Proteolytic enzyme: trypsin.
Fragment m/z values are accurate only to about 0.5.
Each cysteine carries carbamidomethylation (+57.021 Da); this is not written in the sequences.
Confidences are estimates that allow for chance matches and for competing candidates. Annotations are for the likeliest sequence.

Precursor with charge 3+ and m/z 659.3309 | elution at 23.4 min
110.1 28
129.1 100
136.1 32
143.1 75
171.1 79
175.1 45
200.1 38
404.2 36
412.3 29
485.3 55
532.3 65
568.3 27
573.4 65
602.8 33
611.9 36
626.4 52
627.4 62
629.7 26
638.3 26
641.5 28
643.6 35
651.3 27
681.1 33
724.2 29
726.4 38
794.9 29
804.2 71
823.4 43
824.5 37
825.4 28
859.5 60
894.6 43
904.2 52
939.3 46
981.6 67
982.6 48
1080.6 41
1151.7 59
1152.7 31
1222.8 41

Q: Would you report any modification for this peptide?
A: No reportable modification.

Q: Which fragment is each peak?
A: Imm-H at 110.1, Imm-Y at 136.1, a2 at 143.1, b2 at 171.1, y1 at 175.1, y3 at 404.2, y6 2+ at 412.3, y4 at 532.3, b12-H2O 2+ at 568.3, y16 3+ or y11-H2O 2+ at 602.8, y11 2+ at 611.9, y17 3+ at 626.4, y13 2+ at 724.2, y14-H2O 2+ at 794.9, y14 2+ at 804.2, y6 at 823.4, y7 at 894.6, y17 2+ at 939.3, y8 at 981.6, y8 isotope at 982.6, y9 at 1080.6, y10 at 1151.7, y10 isotope at 1152.7, y11 at 1222.8

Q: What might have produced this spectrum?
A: VAAQCSHAAVSAYKQTQR (99%)

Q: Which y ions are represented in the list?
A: y1, y3, y4, y6, y7, y8, y9, y10, y11, y13, y14 and y17.

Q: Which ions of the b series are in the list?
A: b2.